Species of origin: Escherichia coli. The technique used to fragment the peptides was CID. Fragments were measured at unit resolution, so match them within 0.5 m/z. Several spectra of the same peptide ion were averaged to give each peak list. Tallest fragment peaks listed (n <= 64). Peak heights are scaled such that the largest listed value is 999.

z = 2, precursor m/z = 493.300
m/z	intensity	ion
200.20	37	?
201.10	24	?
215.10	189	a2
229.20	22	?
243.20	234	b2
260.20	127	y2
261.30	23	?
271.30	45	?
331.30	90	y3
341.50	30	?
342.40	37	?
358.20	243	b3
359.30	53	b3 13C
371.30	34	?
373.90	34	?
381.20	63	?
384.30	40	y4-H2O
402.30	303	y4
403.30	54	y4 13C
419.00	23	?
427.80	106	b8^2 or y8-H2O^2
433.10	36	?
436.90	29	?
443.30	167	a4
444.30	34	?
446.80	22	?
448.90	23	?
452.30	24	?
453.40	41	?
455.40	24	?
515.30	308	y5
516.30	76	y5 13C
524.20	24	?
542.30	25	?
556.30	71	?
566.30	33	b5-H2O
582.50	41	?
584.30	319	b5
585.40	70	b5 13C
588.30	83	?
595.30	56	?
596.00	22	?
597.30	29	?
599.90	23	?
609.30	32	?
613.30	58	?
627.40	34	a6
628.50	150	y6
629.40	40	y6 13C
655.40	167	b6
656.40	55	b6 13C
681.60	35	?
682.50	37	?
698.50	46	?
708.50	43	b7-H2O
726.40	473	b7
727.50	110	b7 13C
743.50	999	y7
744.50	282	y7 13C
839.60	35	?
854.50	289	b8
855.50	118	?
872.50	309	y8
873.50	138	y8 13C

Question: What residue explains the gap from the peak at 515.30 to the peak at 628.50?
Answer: The difference is 113.20, which corresponds to leucine or isoleucine (L/I), residue mass 113.08.

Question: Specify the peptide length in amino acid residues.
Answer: Length: 9 residues.

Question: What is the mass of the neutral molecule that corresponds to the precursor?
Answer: Multiplying (m/z − 1.00728) by 2 gives a neutral mass of 984.585 Da.

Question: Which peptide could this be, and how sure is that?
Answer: LEDLLAAKL, probability 99%

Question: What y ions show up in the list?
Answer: y2, y3, y4, y5, y6, y7 and y8.

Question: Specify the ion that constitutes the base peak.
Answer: The signal at m/z 743.50 corresponds to y7, namely the last 7 residues (DLLAAKL), charge 1+.

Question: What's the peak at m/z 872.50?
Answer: m/z 872.50 is assigned as y8, that is, the last 8 residues (EDLLAAKL), charge 1+.

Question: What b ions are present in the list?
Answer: b2, b3, b5, b6, b7 and b8.